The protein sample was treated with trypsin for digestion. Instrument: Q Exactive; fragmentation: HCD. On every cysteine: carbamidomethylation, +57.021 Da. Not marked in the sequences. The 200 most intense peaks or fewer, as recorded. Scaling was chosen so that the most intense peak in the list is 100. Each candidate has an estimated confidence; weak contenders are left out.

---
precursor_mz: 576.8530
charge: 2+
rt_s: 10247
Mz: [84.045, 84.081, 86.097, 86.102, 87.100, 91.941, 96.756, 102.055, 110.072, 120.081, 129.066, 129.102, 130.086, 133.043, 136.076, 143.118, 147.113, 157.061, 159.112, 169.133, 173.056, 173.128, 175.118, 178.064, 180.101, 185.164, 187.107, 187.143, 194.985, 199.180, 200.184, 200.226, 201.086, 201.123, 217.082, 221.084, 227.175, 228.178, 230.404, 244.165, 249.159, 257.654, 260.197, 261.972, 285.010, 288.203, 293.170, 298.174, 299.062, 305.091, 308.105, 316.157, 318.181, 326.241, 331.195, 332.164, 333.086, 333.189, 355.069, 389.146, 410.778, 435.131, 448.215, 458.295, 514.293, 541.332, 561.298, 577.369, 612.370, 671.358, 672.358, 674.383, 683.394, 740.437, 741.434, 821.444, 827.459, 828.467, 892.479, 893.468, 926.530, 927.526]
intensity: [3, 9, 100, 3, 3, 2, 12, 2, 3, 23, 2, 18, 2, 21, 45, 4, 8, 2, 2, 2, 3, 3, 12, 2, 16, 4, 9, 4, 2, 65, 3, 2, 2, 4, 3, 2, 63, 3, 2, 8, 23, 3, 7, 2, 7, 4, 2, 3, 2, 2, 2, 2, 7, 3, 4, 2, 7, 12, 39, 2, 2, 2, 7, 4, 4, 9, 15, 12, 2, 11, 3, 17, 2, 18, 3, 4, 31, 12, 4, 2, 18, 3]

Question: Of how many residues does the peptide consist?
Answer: Number of residues: 12.

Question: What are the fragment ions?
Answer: 147.113 (y1+) | 244.165 (y2+) | 331.195 (y3+) | 740.437 (y8+) | 827.459 (y9+) | 926.530 (y10+) | 227.175 (b2+) | 326.241 (b3+) | 541.332 (b6+) | 612.370 (b7+) | 129.102 (y1-H2O+) | 130.086 (y1-NH3+) | 298.174 (y6-NH3++) | 199.180 (a2+) | 129.066 (internal-GA) | 159.112 (internal-VS-CO) | 173.128 (internal-LS-CO) | 187.107 (internal-VS) | 201.123 (internal-LS) | 84.081 (Imm-K-NH3) | 86.097 (Imm-L/I) | 87.100 (Imm-L/I 13C) | 200.184 (a2+ 13C) | 228.178 (b2+ 13C) | 741.434 (y8+ 13C) | 828.467 (y9+ 13C) | 927.526 (y10+ 13C)

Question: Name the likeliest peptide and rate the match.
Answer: LLVSGAAPLSPK
Confidence in the match: high
Alternatives: n/a
Probable second peptide in the scan: GDCFILDTGR/2 at m/z 577.27, with 173.056 (b2+) | 175.118 (y1+) | 333.086 (b3+) | 333.189 (y3+) | 448.215 (y4+) | 561.298 (y5+) | 674.383 (y6+) | 821.444 (y7+)